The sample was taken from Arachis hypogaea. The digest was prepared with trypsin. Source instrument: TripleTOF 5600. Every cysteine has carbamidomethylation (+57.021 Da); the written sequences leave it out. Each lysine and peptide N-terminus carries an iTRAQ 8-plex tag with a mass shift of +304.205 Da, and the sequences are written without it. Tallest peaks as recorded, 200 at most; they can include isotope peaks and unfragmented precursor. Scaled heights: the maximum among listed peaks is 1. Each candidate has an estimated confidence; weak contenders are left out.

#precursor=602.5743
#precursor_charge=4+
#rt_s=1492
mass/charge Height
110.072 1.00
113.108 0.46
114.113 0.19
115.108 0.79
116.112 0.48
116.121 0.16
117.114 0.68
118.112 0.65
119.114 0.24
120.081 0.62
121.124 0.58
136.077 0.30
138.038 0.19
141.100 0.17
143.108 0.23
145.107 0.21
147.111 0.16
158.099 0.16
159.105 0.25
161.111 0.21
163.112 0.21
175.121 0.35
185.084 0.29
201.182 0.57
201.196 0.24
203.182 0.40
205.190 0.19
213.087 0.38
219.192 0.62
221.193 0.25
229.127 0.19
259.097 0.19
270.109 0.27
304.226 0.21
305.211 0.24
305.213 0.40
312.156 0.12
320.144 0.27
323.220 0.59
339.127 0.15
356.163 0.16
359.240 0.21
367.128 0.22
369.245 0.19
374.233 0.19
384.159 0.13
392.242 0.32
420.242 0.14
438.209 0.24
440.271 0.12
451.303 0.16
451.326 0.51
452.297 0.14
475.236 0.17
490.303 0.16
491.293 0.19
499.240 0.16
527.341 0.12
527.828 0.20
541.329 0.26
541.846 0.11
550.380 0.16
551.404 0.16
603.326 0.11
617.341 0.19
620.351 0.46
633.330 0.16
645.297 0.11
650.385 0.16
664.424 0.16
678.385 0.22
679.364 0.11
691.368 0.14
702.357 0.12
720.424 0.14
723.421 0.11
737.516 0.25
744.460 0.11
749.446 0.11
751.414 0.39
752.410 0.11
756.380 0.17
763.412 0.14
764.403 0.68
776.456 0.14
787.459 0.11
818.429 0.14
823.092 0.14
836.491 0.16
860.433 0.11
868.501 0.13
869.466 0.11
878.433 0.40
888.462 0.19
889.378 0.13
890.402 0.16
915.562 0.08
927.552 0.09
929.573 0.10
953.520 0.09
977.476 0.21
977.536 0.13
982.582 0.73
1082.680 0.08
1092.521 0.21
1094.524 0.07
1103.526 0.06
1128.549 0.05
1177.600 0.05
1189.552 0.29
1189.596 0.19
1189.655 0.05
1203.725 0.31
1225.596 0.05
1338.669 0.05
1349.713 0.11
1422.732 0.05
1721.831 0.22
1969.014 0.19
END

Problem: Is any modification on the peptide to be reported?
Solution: Modifications to report: none.

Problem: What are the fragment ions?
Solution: 110.07 is imm H, 115.11 is reporter ion, 982.58 is b3, 764.40 is y6, 117.11 is reporter ion, 118.11 is reporter ion, 116.11 is reporter ion, 113.11 is reporter ion, 305.21 is cleaved tag, 878.43 is y7, 175.12 is y1, 541.33 is b4(2+), 737.52 is b1, 119.11 is reporter ion, 359.24 is y3, 1092.52 is y9, 114.11 is reporter ion, 1189.60 is y10, 229.13 is y2-NH3, 116.12 is reporter ion, 312.16 is internal PDV, 860.43 is y7-H2O

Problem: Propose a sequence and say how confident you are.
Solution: KMNVHPDVNFEELAR
Probability: 99%
Other possibilities: none close

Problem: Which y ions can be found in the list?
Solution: y1, y3, y6, y7, y9 and y10.

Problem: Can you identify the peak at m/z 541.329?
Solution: That peak, m/z 541.329, is b4(2+): the first 4 residues (KMNV), charge 2+.

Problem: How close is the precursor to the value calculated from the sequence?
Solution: From the calculated m/z, 602.5808, an error of -10.7 ppm follows.